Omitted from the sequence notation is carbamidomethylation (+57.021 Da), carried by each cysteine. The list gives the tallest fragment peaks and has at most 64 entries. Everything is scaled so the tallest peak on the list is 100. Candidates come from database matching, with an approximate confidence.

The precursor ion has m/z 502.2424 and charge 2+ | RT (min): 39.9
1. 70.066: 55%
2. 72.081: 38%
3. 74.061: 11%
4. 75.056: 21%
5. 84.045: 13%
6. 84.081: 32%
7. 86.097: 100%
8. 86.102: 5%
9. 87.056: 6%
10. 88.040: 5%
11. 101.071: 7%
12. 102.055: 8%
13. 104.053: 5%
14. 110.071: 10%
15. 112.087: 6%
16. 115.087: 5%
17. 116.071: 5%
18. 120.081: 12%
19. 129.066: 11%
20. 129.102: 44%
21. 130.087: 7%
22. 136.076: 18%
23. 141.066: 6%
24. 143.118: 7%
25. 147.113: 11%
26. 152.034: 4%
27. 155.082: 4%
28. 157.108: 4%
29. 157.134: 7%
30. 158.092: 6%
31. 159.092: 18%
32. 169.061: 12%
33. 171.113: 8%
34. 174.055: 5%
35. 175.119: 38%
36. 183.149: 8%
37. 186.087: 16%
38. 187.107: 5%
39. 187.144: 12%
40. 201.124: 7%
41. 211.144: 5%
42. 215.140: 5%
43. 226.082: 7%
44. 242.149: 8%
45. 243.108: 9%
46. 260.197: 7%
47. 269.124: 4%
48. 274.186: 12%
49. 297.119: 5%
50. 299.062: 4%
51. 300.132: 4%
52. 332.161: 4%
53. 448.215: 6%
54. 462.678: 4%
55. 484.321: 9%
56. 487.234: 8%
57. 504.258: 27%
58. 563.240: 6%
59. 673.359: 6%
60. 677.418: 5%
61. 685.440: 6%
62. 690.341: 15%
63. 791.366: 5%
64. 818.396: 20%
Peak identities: y1 +R = 175.119 | y4 +PTM = 504.258 | y5 +W = 690.341 | y7 +GA = 818.396 | b2 +GQ = 186.087 | b3 +G = 243.108 | y1-H2O = 157.108 | y4-NH3 = 487.234 | b2-NH3 = 169.061 | b3-NH3 = 226.082 | b4-NH3 = 297.119 | a2 = 158.092 | imm P = 70.066 | imm T = 74.061 | imm Q-NH3 = 84.045 | imm Q = 101.071 | imm M = 104.053 | imm R-NH3 = 112.087 | imm W = 159.092
Peptide call: GQGAWPTMR (almost certain, 99%)
Molecular formula: C43H66N14O12S | Matched intensity: 36% | Cleavages seen: 5 of 8 | Order not fixed by the main ion series: G1-Q2, P6-M8

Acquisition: The protein sample was treated with trypsin for digestion. Acquisition details: instrument Q Exactive, fragmentation HCD.